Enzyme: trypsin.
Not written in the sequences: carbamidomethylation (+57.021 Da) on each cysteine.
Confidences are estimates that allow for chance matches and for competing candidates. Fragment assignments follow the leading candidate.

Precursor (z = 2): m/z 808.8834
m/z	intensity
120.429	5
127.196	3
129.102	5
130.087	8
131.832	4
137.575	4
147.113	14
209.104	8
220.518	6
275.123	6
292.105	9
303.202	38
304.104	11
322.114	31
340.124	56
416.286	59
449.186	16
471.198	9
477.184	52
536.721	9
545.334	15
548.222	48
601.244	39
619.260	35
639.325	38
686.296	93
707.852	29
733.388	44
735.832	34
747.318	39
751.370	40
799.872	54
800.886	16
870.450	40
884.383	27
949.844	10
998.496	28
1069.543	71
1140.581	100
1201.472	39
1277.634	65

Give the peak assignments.
147.113 (y1 +K) | 303.202 (y3 +GV) | 416.286 (y4 +L) | 545.334 (y5 +E) | 733.388 (y7 +GM) | 870.450 (y8 +H) | 998.496 (y9 +Q) | 1069.543 (y10 +A) | 1140.581 (y11 +A) | 1277.634 (y12 +H) | 639.325 (y12²⁺) | 707.852 (y13²⁺ +H) | 751.370 (y14²⁺ +S) | 340.124 (b3 +DSH) | 477.184 (b4 +H) | 548.222 (b5 +A) | 619.260 (b6 +A) | 747.318 (b7 +Q) | 884.383 (b8 +H) | 471.198 (b9²⁺ +G) | 536.721 (b10²⁺ +M) | 1201.472 (b11 +E) | 601.244 (b11²⁺) | 686.296 (b13²⁺ +LG) | 735.832 (b14²⁺ +V) | 129.102 (y1-H2O) | 130.087 (y1-NH3) | 322.114 (b3-H2O) | 449.186 (a4) | 799.872 (precursor-H2O²⁺) | 209.104 (int. HA) | 275.123 (int. HH)

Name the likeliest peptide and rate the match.
- DSHHAAQHGMELGVK: 0.99